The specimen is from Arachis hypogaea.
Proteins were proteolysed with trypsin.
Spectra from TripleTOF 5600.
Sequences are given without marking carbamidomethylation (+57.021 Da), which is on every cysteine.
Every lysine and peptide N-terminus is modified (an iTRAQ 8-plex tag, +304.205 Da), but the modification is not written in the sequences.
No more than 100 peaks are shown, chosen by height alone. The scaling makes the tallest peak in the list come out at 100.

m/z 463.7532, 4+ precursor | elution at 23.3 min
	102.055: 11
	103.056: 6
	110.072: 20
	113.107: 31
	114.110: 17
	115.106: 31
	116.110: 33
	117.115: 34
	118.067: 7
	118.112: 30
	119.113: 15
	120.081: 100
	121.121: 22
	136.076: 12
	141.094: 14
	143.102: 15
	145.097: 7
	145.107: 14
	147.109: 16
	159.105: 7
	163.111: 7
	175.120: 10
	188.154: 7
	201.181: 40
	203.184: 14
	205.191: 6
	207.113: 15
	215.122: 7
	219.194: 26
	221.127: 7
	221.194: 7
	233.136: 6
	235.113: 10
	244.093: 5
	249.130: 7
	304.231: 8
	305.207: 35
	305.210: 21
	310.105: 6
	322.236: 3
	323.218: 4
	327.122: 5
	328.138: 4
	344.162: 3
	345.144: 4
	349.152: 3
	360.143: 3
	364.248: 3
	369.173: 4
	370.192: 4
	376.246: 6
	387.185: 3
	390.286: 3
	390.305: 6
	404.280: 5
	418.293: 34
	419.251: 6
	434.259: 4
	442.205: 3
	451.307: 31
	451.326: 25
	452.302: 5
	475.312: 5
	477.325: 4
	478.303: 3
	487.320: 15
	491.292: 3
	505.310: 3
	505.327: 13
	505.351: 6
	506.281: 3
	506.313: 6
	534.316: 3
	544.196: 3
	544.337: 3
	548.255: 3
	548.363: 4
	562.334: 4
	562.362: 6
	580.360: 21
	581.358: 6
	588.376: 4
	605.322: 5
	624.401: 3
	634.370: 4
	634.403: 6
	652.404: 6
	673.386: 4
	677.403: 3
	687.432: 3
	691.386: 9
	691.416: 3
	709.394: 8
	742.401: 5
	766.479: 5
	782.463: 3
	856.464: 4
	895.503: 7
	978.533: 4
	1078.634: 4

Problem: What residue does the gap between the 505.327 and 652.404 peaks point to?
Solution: The separation is 147.077, consistent with phenylalanine (F) at residue mass 147.068.

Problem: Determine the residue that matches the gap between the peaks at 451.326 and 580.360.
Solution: The spacing of 129.034 matches glutamate (E), whose residue mass is 129.043.

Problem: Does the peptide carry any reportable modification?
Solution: Negative.

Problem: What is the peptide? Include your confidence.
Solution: ISFNETFEEK, 99%

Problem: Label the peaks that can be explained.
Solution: 102.055 = immonium E; 113.107 = reporter; 114.110 = reporter; 115.106 = reporter; 116.110 = reporter; 117.115 = reporter; 118.112 = reporter; 119.113 = reporter; 121.121 = reporter; 305.210 = whole tag; 349.152 = int(SFN); 390.305 = a1; 418.293 = b1; 451.326 = y1; 477.325 = a2; 487.320 = b2-H2O; 505.327 = b2; 580.360 = y2; 624.401 = a3; 652.404 = b3; 691.386 = y3-H2O; 709.394 = y3; 856.464 = y4; 978.533 = b6-H2O